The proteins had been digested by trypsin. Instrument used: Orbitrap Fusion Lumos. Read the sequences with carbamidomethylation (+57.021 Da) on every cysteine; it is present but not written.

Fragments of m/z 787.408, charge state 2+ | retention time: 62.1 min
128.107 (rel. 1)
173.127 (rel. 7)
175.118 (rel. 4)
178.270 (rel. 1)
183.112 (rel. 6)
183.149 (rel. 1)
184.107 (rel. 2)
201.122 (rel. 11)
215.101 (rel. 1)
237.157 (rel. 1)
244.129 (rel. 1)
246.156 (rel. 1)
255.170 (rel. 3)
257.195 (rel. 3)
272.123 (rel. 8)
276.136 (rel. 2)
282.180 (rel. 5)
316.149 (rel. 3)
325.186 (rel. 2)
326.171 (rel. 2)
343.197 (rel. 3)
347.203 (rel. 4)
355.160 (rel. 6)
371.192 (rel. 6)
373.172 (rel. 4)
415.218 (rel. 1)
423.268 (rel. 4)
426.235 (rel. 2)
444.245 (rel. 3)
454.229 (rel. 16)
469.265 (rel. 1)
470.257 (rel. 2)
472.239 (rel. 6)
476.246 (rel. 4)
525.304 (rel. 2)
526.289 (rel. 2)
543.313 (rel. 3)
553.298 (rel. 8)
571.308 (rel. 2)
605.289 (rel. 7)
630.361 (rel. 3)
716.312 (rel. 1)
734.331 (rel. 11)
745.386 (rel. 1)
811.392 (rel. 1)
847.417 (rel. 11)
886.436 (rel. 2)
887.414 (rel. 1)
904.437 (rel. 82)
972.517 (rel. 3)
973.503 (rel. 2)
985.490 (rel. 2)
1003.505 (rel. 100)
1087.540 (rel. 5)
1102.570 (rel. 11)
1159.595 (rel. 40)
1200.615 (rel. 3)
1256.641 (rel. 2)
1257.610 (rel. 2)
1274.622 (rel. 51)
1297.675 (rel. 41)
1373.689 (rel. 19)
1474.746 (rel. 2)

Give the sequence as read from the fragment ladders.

In neutral form, the 2+ precursor at m/z 787.408 has a mass of 1572.801 Da.

Reading from the C-terminal end, the y series starts at water plus a proton (19.018):
y1 175.118: +156.100 = R
y2 246.156: +71.038 = A
y3 347.203: +101.047 = T
y4 476.246: +129.043 = E
y5 605.289: +129.043 = E
y6 734.331: +129.042 = E
y7 847.417: +113.086 = L/I
y8 904.437: +57.020 = G
y9 1003.505: +99.068 = V
y10 1102.570: +99.065 = V
y11 1159.595: +57.025 = G
y12 1274.622: +115.027 = D
y13 1373.689: +99.067 = V
y14 1474.746: +101.057 = T
Taking the last y ion from MH+ leaves 99.06 = V

From a start of one proton (1.007), the b ions read from the N-terminal end:
b2 201.122: +200.115 = possibly L/I + S, or T + V
b4 415.218: +214.096 = possibly D + V
b5 472.239: +57.021 = G
b6 571.308: +99.069 = V

Sequence matched: VTVDGVVGLEEETAR (theoretical mass 1572.800 Da). Telling L from I takes more than these masses.

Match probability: 99%
Interpreted peaks:
1003.505	y9
904.437	y8
1274.622	y12
1159.595	y11
1373.689	y13
454.229	b5-H2O
847.417	y7
1102.570	y10
734.331	y6
201.122	b2
272.123	internal VDG
553.298	b6-H2O
173.127	a2
605.289	y5
183.112	b2-H2O
371.192	internal VDGV
472.239	b5
282.180	b3-H2O
476.246	y4
347.203	y3
175.118	y1
373.172	internal TVDG
316.149	internal TVD
543.313	a6
444.245	a5
985.490	y9-H2O
571.308	b6
1474.746	y14
415.218	b4
246.156	y2
215.101	internal VD
887.414	y8-NH3